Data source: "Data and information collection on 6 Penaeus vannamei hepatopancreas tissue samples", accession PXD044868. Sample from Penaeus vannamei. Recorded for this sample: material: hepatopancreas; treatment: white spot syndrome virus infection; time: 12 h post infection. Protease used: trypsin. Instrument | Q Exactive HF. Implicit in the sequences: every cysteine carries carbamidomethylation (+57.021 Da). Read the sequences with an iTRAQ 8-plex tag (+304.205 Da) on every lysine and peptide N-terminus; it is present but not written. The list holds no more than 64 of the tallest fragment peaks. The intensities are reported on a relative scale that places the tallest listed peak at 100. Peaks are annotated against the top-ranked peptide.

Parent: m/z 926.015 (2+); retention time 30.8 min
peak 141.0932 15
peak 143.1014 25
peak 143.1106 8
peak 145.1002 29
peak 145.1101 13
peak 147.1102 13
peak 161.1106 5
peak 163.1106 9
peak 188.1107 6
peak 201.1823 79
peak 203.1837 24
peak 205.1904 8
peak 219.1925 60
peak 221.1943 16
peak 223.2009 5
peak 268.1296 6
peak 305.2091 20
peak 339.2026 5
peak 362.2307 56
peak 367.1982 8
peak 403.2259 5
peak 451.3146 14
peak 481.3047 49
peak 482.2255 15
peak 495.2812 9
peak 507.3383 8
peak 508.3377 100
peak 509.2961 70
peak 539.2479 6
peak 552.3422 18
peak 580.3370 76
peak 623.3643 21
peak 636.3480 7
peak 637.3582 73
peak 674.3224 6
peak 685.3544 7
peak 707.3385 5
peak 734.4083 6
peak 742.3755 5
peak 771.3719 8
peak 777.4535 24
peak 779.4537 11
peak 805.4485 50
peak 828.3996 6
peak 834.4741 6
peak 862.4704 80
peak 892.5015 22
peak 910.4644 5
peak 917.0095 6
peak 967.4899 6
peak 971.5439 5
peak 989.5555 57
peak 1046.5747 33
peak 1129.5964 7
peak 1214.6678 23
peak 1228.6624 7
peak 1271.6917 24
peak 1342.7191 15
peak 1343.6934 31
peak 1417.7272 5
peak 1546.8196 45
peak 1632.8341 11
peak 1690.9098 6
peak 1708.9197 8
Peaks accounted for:
451.3146,y1
508.3377,y2
623.3643,y3
779.4537,y5
892.5015,y6
989.5555,y7
495.2812,y7(2+)
1046.5747,y8
1214.6678,y10
1271.6917,y11
636.3480,y11(2+)
1342.7191,y12
362.2307,b1
509.2961,b2
580.3370,b3
637.3582,b4
734.4083,b5
805.4485,b6
862.4704,b7
1129.5964,b10
1228.6624,b11
1343.6934,b12
971.5439,y7-H2O
481.3047,a2
552.3422,a3
777.4535,a6
834.4741,a7
917.0095,parent-H2O(2+)
268.1296,int. GPP(ox)
367.1982,int. PP(ox)GV
482.2255,int. PP(ox)GVD
539.2479,int. PP(ox)GVDG
305.2091,tag ion
Likeliest peptide: GFAGPAGPP(ox)GVDGK
Match confidence: 90%
Chemical formula: C69[13C]14H131N21[15N]2O24
Theoretical neutral mass: 1850.0148 Da
Organism: Penaeus vannamei